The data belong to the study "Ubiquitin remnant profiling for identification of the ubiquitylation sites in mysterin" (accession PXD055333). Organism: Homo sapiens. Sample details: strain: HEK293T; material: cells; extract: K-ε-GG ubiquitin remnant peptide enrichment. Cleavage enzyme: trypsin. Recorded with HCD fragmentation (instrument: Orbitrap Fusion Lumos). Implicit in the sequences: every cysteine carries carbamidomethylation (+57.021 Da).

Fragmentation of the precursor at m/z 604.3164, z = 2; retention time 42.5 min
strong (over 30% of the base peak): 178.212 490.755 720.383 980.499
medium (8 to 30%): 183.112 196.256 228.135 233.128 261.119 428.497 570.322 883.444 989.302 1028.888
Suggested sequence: LNPYAK[+114.0429]TMR - 0.90
PTMs: a diglycine remnant of ubiquitin on K6
Formula: C52H86N16O15S
Calculated mass: 1206.6179 Da
Share of listed intensity explained: 64%
Bonds covered: 3 of 8
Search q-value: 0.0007
From protein: Large ribosomal subunit protein uL4 (RPL4, P36578)
Protein positions: 328-336
Species: Homo sapiens
Measured neutral mass: 1206.618 Da
Fragment annotation: b2 (228.14), y7 2+ (490.76), y5 (720.38), y6 (883.44), y7 (980.50)